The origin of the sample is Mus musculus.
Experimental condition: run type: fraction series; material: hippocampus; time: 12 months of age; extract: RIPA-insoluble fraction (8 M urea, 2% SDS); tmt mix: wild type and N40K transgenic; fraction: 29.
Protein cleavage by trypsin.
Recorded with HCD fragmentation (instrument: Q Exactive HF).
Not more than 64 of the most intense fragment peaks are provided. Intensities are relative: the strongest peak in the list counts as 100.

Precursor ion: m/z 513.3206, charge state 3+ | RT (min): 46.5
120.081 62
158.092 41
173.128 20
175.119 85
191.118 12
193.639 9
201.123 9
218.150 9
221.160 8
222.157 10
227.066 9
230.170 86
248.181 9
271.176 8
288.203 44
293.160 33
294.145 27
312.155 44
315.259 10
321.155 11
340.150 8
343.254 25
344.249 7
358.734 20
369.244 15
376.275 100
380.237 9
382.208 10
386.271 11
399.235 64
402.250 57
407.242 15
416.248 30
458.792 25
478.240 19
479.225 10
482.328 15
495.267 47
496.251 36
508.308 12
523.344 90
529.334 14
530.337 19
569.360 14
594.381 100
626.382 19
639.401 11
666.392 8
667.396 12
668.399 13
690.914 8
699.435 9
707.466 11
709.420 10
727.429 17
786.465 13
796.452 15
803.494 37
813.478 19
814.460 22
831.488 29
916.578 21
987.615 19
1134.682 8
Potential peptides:
1. [TMT6plex]-RISGTSIAFK[TMT6plex] - almost certain, 99%
Modifications: a TMT 6/10/11-plex tag on the N-terminus and a TMT 6/10/11-plex tag on K10
Mass error: +0.4 ppm
Matched intensity: 43%
Bond coverage: 5 of 9
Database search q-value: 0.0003
Measured neutral mass: 1536.940 Da
Annotation:
376.275: y1
523.344: y2
594.381: y3
707.466: y4
386.271: b1
193.639: b1++
831.488: b6
416.248: b6++
508.308: b8++
482.328: b2-NH3
569.360: b3-NH3
626.382: b4-NH3
727.429: b5-NH3
813.478: b6-H2O
814.460: b6-NH3
407.242: b6-H2O++
803.494: a6
120.081: immonium F
230.170: intact tag